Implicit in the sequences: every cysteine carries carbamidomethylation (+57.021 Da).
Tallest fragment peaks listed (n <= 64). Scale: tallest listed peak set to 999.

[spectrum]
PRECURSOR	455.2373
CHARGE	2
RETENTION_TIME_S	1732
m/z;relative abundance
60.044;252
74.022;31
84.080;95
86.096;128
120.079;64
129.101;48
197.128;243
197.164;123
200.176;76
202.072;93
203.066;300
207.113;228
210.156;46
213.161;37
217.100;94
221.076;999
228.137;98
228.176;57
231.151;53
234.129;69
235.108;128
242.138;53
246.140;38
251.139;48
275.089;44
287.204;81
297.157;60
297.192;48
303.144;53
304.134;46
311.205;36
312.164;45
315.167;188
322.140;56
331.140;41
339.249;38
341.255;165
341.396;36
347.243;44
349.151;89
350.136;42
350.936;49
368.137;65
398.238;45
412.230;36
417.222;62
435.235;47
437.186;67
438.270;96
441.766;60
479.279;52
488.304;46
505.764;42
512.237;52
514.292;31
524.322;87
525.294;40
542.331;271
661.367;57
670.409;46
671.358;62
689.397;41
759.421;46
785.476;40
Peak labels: nothing assigned
What it could be: unknown
Observed mass: 908.460 Da

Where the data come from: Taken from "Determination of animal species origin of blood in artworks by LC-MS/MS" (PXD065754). Tryptic digestion (2 h, 25 °C, 50 mM NH4HCO3), C18 cleanup, dried; nanoLC on PepMap C18 trap and analytical column, formic acid water/acetonitrile gradient, ESI-Q-TOF MS/MS in positive mode, data-dependent top-10 fragmentation. Conditions of this sample: extract: tryptic peptide digest. The peptides result from digestion with trypsin. MS/MS acquired on timsTOF HT.